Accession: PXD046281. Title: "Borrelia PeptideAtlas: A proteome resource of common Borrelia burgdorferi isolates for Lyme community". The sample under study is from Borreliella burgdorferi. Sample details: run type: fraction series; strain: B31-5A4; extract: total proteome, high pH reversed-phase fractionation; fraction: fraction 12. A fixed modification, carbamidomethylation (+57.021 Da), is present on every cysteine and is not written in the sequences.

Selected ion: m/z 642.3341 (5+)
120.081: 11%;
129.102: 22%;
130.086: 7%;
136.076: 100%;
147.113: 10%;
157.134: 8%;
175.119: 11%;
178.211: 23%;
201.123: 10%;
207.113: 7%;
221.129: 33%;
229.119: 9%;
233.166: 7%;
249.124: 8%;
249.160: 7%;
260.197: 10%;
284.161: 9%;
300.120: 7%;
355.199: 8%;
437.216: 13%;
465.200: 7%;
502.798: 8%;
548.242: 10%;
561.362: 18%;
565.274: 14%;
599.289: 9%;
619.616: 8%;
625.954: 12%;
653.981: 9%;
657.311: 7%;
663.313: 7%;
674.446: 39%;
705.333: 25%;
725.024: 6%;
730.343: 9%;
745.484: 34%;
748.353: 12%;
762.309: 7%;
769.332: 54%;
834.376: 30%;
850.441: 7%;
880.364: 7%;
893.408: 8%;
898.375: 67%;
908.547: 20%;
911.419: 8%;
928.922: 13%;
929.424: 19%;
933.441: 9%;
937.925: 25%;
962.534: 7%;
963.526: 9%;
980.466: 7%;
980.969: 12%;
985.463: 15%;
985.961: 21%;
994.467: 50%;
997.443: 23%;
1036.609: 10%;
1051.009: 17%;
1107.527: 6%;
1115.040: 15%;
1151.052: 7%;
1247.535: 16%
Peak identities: nothing assigned
Potential peptides: none found
Observed mass: 3206.634 Da